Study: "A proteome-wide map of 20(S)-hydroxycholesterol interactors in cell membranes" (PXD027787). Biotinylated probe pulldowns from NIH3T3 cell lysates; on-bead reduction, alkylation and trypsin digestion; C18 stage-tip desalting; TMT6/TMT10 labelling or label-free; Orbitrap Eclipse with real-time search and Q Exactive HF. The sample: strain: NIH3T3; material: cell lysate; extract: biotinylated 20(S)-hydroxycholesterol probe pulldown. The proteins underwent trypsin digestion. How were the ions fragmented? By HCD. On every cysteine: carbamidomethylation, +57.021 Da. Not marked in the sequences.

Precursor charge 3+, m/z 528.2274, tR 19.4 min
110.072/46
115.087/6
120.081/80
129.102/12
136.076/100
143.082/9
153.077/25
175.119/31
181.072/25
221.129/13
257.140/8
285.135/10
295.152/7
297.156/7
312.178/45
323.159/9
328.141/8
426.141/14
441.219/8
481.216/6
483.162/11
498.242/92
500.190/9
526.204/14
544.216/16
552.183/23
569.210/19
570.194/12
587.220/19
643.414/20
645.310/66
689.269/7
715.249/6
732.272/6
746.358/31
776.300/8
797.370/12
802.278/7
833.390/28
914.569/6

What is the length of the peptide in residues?
Residues: 13.

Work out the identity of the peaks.
175.119 [y1]; 312.178 [y2]; 441.219 [y3]; 498.242 [y4]; 645.310 [y5]; 323.159 [y5++]; 746.358 [y6]; 833.390 [y7]; 181.072 [b1]; 328.141 [b2]; 500.190 [b4]; 587.220 [b5]; 295.152 [y2-NH3]; 481.216 [y4-NH3]; 569.210 [b5-H2O]; 732.272 [b6-H2O]; 153.077 [a1]; 110.072 [imm H]; 120.081 [imm F]; 136.076 [imm Y]

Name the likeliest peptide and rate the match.
(carb)-HFDGSYSTFGEHR (confidence 0.90)

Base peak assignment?
It is imm Y at m/z 136.076: the immonium ion of tyrosine.

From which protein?
Alpha-2-macroglobulin (A2M, Q7SIH1, Bos taurus), residues 1057 to 1069.

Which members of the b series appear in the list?
b1, b2, b4 and b5.